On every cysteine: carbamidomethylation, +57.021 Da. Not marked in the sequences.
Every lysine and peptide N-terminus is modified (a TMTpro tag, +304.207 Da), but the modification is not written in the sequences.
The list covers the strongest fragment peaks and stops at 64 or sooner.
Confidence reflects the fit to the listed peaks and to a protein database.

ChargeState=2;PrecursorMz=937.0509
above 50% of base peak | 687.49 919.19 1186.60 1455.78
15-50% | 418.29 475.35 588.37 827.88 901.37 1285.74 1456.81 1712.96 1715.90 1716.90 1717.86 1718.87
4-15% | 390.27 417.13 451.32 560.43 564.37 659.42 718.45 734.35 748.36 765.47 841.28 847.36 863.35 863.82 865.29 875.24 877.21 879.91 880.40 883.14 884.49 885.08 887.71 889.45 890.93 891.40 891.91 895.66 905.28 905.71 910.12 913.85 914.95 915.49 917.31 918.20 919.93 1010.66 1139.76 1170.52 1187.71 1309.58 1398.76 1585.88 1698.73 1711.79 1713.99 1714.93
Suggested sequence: IGIVPLLETTDELR
Estimated probability: 0.99
Theoretical neutral mass: 1872.0893 Da | Precursor mass error: -1.1 ppm | Backbone bonds with an ion: 8 of 13 | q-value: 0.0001 | Protein: Phosphoenolpyruvate carboxylase (ppc, A0A291Q9V6) | Protein positions: 525-538 | Protein's organism: Streptomyces formicae | Observed mass: 1872.087 Da
Peak assignments:
417.13 → y3
734.35 → y6
863.35 → y7
1186.60 → y10
1285.74 → y11
1398.76 → y12
1455.78 → y13
418.29 → b1
475.35 → b2
588.37 → b3
687.49 → b4
1010.66 → b7
1139.76 → b8
1585.88 → b12
390.27 → a1
560.43 → a3
659.42 → a4
1187.71 → y10 iso1

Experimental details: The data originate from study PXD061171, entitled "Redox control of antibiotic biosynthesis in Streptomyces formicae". Derived from Streptomyces formicae. Sample details: material: whole-cell biomass; medium: SFM agar; time: 5 days growth. The digesting enzyme was trypsin. Fragment spectra were generated by CID and measured on Orbitrap Eclipse. The fragment scans are low resolution (about ±0.5 m/z).